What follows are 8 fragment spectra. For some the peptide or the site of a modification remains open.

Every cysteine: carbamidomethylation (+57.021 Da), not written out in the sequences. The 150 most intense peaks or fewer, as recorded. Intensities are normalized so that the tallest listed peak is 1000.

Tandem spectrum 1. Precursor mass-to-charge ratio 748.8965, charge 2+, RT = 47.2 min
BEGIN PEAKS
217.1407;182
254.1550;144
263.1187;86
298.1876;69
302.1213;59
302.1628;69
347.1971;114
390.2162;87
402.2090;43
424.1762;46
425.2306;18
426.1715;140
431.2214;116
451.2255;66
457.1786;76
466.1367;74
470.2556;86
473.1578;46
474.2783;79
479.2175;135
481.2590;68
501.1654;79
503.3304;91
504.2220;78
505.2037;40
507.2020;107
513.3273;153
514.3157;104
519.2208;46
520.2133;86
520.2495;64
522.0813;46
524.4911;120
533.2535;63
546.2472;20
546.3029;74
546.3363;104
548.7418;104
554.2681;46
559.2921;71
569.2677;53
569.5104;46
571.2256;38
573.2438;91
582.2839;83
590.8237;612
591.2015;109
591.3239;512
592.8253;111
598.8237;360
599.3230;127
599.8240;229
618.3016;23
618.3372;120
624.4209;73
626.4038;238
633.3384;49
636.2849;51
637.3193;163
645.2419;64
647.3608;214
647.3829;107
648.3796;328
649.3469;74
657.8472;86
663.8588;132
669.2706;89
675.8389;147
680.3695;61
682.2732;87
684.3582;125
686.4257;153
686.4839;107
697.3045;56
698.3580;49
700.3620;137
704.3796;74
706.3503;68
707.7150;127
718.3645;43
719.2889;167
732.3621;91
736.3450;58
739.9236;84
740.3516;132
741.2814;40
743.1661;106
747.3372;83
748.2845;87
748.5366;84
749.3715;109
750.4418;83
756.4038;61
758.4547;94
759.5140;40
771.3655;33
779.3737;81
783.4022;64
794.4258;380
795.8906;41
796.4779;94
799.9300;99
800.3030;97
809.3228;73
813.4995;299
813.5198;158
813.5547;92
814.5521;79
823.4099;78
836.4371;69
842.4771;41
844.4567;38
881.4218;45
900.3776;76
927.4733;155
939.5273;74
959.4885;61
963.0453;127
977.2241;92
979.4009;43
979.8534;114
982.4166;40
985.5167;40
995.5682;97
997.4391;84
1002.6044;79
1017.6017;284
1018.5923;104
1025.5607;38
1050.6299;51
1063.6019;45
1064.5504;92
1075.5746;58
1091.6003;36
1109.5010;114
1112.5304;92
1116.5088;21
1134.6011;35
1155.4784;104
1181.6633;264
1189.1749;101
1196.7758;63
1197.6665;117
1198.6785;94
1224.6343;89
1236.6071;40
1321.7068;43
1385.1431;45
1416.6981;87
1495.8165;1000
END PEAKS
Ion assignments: nothing assigned
Best candidate: no peptide assigned

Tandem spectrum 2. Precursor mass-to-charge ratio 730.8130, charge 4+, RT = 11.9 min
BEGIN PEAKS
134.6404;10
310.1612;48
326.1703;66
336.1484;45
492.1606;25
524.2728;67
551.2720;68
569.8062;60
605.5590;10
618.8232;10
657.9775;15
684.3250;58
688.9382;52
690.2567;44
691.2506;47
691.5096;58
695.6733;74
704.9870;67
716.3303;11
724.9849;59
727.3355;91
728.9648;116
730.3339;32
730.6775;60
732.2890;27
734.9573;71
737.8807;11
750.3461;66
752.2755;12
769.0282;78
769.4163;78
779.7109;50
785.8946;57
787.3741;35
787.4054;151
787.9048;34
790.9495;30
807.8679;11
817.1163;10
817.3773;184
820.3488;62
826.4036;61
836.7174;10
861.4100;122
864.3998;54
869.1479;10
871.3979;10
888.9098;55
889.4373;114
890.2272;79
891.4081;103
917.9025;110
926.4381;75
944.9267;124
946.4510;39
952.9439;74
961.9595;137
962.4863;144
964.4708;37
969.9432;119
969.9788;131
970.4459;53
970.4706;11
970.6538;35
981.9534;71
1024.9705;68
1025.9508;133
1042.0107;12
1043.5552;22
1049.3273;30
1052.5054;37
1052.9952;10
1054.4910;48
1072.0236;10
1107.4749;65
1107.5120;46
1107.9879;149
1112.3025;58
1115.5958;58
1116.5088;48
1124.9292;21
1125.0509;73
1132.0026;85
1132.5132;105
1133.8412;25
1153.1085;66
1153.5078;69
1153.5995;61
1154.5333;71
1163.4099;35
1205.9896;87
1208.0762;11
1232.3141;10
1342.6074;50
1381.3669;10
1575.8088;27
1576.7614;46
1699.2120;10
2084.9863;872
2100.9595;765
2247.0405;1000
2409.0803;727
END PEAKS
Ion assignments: nothing assigned
Best candidate: unknown

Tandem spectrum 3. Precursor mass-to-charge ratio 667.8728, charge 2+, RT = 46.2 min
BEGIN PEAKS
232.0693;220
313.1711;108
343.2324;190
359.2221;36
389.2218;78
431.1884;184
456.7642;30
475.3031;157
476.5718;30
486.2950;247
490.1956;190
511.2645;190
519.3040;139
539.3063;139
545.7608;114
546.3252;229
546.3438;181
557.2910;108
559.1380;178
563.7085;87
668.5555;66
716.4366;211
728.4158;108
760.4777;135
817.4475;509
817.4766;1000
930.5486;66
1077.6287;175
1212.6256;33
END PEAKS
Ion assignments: 817.4475 b6; 930.5486 b7 +L; 456.7642 b7-H2O^2
Best candidate: ELFKWILEEK (prob. 55%); else GSLFLGDVATQVK (prob. 20%); else something else (prob. 25%)

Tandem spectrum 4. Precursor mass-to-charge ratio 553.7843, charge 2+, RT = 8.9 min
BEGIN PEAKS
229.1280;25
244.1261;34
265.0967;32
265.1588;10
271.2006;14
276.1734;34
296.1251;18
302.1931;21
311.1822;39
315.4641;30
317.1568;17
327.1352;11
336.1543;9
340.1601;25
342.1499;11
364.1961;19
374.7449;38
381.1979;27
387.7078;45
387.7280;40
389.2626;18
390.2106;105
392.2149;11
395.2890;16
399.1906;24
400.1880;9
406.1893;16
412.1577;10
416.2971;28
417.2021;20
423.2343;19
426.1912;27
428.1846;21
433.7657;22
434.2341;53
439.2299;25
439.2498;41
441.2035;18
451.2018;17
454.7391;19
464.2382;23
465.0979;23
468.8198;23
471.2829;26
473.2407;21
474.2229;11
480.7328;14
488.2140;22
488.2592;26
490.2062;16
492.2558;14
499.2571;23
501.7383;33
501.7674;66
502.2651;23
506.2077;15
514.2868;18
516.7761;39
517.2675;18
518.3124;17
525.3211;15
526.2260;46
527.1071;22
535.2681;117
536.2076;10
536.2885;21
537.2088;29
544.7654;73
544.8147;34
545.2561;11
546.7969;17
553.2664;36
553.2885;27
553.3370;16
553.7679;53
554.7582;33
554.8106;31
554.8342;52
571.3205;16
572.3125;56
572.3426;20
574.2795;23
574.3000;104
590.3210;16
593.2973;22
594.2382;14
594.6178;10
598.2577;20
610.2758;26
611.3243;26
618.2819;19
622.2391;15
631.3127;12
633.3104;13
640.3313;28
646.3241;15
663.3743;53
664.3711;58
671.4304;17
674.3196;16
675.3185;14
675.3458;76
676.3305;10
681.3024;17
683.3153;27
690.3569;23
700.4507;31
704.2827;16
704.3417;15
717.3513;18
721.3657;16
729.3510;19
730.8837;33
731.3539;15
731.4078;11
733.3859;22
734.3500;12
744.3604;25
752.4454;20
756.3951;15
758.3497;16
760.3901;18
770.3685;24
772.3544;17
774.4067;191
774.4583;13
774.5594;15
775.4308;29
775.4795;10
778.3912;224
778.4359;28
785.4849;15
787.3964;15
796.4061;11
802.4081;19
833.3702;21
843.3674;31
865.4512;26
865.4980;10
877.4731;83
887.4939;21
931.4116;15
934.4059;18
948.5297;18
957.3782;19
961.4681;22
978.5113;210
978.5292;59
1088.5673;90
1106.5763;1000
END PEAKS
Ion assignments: 535.2681 y4; 663.3743 y5 +K; 778.3912 y6 +D; 877.4731 y7 +V; 439.2299 y7^2; 978.5113 y8 +T; 572.3125 b6; 417.2021 y3-NH3; 517.2675 y4-H2O; 760.3901 y6-H2O; 961.4681 y8-NH3; 426.1912 b5-H2O; 1106.5763 prec
Best candidate: GATVDKTVCR (prob. 50%); else something else (prob. 50%)

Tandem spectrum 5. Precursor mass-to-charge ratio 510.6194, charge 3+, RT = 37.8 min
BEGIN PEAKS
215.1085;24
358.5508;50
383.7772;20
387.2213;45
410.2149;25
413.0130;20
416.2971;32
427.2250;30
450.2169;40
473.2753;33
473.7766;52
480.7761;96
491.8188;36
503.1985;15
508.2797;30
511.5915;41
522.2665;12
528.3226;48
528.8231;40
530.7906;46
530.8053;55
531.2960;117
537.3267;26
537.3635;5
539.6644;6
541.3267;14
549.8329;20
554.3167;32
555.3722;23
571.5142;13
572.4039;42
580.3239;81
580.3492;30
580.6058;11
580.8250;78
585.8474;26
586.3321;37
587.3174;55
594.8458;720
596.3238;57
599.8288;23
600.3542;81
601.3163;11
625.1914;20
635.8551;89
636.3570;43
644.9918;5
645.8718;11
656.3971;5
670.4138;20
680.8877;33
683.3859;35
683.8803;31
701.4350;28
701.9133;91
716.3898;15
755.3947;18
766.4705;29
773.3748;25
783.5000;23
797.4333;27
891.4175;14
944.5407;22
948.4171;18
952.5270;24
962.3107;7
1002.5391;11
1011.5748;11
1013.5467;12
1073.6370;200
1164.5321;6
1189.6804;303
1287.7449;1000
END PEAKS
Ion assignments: 416.2971 y3 +IRK; 572.4039 y4 +R; 480.7761 y7^2 +CLD; 1073.6370 y8 +L; 537.3267 y8^2; 594.8458 y9^2 +D; 1287.7449 y10 +V; 555.3722 y4-NH3; 670.4138 y5-NH3; 783.5000 y6-NH3; 528.3226 y8-H2O^2; 586.3321 y9-NH3^2; 635.8551 y10-NH3^2; 683.3859 b11-H2O^2; 541.3267 int(DRIR); 528.8231 y8-H2O^2+i; 636.3570 y10-NH3^2+i
Best candidate: EIVDLCLDRIRK (prob. 75%); else something else (prob. 25%)

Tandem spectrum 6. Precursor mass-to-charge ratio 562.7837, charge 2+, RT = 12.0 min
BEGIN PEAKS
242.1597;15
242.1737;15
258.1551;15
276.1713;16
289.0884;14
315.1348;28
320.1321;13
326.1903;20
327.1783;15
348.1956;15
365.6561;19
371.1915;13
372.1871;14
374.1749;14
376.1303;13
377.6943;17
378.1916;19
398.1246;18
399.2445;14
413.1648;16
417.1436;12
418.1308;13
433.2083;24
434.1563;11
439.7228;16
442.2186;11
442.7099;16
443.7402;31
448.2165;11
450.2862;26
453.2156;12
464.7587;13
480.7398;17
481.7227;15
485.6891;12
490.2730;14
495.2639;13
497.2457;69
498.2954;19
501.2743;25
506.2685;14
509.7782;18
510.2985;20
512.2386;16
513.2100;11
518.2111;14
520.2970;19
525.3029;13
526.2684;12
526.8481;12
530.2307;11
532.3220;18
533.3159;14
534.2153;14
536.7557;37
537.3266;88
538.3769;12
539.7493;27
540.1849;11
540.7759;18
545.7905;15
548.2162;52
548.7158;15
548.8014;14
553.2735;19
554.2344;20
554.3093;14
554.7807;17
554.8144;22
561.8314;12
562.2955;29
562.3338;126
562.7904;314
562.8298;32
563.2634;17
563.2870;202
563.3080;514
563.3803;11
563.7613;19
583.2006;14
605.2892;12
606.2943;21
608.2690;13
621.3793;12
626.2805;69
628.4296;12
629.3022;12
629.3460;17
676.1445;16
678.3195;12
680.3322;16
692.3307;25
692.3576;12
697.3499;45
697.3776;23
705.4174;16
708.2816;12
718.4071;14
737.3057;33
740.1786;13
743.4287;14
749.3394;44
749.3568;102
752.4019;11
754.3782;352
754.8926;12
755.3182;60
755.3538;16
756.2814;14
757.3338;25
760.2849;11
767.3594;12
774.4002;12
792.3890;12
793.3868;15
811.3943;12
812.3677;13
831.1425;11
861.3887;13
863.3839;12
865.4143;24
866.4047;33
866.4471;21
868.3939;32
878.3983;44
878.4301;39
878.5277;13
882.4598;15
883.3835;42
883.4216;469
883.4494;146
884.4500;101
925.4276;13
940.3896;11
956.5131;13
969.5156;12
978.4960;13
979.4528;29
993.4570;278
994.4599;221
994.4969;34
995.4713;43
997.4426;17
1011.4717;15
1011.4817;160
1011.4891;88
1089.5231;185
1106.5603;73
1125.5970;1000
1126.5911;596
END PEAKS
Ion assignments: 450.2862 y3 +FRK; 537.3266 y4 +S; 697.3499 y5 +C; 754.3782 y6 +G; 377.6943 y6^2; 883.4216 y7 +E; 442.2186 y7^2; 1011.4717 y8 +Q; 371.1915 b3 +LQE; 520.2970 y4-NH3; 680.3322 y5-NH3; 865.4143 y7-H2O; 866.4047 y7-NH3; 433.2083 y7-H2O^2; 993.4570 y8-H2O; 497.2457 y8-H2O^2; 315.1348 int(QEG); 994.4599 y8-H2O+i; 995.4713 y8-H2O+2i
Best candidate: LQEGCSFRK (prob. 70%); else something else (prob. 30%)

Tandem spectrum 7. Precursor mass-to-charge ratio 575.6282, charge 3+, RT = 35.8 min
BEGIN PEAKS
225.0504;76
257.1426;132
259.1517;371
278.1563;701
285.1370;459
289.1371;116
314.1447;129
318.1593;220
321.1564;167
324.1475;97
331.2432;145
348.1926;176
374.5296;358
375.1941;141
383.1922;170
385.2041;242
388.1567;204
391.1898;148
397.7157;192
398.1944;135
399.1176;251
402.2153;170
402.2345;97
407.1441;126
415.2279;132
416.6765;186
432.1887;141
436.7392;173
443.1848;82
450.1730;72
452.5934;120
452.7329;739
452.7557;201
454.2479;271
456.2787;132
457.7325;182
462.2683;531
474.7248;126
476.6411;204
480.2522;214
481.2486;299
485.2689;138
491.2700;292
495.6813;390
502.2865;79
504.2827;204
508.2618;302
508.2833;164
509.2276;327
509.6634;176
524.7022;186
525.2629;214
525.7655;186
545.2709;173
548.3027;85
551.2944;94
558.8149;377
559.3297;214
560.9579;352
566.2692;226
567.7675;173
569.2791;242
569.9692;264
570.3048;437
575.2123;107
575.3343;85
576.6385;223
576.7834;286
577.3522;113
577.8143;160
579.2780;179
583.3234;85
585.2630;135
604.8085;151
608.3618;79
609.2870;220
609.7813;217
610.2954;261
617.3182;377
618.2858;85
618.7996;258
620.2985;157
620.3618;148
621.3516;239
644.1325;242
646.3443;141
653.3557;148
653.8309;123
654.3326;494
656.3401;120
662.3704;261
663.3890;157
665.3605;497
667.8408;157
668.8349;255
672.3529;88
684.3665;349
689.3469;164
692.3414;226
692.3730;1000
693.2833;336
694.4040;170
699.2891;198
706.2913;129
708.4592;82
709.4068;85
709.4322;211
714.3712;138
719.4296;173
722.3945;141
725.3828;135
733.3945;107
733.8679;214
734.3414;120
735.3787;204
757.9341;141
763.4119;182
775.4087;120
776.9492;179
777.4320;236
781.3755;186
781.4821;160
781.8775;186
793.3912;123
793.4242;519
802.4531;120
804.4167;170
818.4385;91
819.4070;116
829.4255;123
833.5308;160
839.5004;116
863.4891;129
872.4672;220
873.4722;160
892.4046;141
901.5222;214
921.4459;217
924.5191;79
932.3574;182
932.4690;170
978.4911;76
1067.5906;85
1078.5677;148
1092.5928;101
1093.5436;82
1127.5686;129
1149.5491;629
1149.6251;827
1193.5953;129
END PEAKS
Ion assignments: 278.1563 y2 +MK; 577.3522 y5 +SVI; 692.3730 y6 +D; 793.4242 y7 +T; 285.1370 b2 +HF; 932.4690 b8; 618.2858 b11^2 +TDS; 667.8408 b12^2 +V; 559.3297 y5-H2O; 775.4087 y7-H2O; 324.1475 b3-H2O; 457.7325 b8-H2O^2; 508.2618 b9-H2O^2; 566.2692 b10-NH3^2; 609.2870 b11-H2O^2; 609.7813 b11-NH3^2; 781.3755 b14-NH3^2; 257.1426 a2; 781.8775 b14-NH3^2+i
Best candidate: HFGKYGEITDSVIMK (prob. 30%); else something else (prob. 70%)

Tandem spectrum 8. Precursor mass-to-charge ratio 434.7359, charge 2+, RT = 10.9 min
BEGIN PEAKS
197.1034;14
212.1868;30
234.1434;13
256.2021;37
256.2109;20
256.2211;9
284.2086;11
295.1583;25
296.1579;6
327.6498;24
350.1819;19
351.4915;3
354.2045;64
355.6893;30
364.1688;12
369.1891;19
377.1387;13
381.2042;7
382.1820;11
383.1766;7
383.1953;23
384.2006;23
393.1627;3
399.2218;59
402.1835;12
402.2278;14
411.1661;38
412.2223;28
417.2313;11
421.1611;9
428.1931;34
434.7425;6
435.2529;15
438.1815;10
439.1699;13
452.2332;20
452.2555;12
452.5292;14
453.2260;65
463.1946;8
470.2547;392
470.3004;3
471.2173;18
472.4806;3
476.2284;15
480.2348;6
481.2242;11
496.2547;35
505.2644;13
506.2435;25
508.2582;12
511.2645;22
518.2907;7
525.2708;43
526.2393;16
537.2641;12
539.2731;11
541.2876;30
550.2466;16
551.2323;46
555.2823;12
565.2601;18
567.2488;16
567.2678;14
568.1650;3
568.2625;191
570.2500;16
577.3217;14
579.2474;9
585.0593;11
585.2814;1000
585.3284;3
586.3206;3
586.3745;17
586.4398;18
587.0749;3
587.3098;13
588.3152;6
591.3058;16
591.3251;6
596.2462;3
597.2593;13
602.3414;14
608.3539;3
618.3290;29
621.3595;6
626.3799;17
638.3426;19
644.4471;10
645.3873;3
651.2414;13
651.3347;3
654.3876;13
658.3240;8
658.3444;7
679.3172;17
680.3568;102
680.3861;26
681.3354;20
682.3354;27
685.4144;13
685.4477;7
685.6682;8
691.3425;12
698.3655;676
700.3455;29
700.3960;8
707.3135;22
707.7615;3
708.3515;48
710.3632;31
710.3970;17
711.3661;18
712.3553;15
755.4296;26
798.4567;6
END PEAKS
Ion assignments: nothing assigned
Best candidate: unassigned

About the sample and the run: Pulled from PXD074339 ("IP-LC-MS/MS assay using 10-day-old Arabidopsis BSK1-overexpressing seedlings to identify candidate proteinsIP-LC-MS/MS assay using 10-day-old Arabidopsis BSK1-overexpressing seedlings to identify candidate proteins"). This sample is of Arabidopsis thaliana origin. Sample details: material: seedlings; time: 10 days; extract: anti-GFP immunoprecipitation. Digestion: trypsin. MS2 spectra: CID, acquired on timsTOF Pro.